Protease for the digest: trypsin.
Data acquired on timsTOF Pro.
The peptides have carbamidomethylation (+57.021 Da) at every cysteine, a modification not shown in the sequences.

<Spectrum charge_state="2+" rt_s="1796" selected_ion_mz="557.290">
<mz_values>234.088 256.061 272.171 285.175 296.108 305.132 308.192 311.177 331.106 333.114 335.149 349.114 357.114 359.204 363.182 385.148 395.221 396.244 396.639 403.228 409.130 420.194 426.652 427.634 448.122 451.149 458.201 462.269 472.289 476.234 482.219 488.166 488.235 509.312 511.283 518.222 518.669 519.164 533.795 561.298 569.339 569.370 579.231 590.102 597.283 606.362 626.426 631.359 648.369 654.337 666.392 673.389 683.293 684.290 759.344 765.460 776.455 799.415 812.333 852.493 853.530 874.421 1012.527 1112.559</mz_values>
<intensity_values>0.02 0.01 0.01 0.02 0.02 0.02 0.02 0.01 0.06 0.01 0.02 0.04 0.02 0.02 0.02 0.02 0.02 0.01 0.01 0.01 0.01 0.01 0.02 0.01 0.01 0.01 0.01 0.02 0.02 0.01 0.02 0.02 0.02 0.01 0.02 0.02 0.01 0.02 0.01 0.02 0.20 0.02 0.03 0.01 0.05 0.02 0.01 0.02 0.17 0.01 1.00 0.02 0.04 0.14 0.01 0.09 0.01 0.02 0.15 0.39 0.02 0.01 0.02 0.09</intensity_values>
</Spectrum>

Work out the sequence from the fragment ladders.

For the precursor at m/z 557.290 in charge state 2+, the neutral mass is 1112.565 Da.

The y ladder begins at 19.018 (water plus a proton) and is read from the C-terminus:
y2 272.171: +253.153 = a gap that could be P + R
y3 359.204: +87.033 = S
y4 472.289: +113.085 = L/I
y5 569.339: +97.050 = P
y6 666.392: +97.053 = P
y7 765.460: +99.068 = V
y8 852.493: +87.033 = S
y9 1012.527: +160.034 = C(+57.02)
Intact peptide (MH+) less the final y ion: 101.05 = T

From these steps alone: TCSVPPLS[gap 253.153]. L stands for leucine or isoleucine, which have the same mass.

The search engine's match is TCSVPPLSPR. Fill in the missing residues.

253.153: PR, 253.154 by calculation
Whole peptide: calculated 1112.565 Da, measured 1112.565.

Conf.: 0.99
Peak annotations: 272.171 y2, 359.204 y3, 472.289 y4, 569.339 y5, 285.175 y5²⁺, 666.392 y6, 765.460 y7, 852.493 y8, 1012.527 y9, 349.114 b3, 331.106 b3-H2O, 234.088 a2